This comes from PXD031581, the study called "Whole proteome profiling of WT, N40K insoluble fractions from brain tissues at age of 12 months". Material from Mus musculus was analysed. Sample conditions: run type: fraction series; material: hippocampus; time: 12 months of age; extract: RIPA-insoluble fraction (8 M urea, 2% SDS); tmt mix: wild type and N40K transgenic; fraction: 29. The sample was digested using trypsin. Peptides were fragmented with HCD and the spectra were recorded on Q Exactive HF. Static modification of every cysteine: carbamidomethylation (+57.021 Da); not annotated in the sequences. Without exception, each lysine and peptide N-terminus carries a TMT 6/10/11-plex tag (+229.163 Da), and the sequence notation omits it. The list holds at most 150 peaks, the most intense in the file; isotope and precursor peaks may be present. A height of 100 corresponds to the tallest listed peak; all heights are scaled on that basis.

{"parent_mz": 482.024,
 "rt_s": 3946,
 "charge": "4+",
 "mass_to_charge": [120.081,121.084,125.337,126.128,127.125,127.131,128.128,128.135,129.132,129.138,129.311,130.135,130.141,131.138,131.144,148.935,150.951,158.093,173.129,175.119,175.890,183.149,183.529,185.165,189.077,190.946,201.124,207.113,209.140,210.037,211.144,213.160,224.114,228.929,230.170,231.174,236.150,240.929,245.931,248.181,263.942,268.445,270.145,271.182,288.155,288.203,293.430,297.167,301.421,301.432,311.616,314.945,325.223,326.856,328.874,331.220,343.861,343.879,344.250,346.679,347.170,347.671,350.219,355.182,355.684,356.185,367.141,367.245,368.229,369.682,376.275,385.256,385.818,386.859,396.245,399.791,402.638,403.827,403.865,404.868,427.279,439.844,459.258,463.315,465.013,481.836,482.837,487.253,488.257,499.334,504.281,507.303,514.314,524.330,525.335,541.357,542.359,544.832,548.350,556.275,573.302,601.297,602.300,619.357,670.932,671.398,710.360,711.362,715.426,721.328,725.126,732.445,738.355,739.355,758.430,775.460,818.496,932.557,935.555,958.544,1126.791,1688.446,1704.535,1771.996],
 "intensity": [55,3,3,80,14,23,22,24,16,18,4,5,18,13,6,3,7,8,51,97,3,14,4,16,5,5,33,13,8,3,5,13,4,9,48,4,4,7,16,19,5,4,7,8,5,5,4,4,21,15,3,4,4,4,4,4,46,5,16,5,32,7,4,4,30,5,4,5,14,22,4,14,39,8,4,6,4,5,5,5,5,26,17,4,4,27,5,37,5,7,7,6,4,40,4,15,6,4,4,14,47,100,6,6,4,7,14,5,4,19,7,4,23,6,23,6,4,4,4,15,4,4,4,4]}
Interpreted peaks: 120.081 (imm. F), 121.084 (imm. F+i), 126.128 (reporter), 127.125 (reporter), 127.131 (reporter), 128.128 (reporter), 128.135 (reporter), 129.132 (reporter), 129.138 (reporter), 130.135 (reporter), 130.141 (reporter), 131.138 (reporter), 131.144 (reporter), 158.093 (y1-NH3), 173.129 (internal-LS-CO), 175.119 (y1), 183.149 (internal-PI-CO), 185.165 (internal-VL-CO), 201.124 (internal-LS), 211.144 (internal-PI), 213.160 (internal-VL), 230.170 (whole tag), 231.174 (whole tag+i), 270.145 (internal-SLS-H2O), 271.182 (y4²⁺), 288.155 (internal-SLS), 331.220 (y2), 350.219 (internal-HVL), 367.245 (internal-PIR), 369.682 (b4²⁺), 427.279 (y3-NH3), 459.258 (a2), 487.253 (b2), 488.257 (b2+i), 514.314 (internal-FPIR), 524.330 (y4-NH3), 525.335 (y4-NH3+i), 541.357 (y4), 542.359 (y4+i), 544.832 (y9²⁺), 573.302 (a3), 601.297 (b3), 602.300 (b3+i), 671.398 (y5-NH3), 710.360 (a4), 711.362 (a4+i), 721.328 (b4-NH3), 738.355 (b4), 739.355 (b4+i), 758.430 (y6-NH3), 775.460 (y6), 958.544 (y8-NH3)
Ranked matches:
1. PCNHVLSLSFPIRR 0.99
Molecular formula: C83[13C]4H142N25[15N]O21S
Theoretical neutral mass: 1924.0668 Da
Share of listed intensity explained: 63%
Neutral mass: 1924.067 Da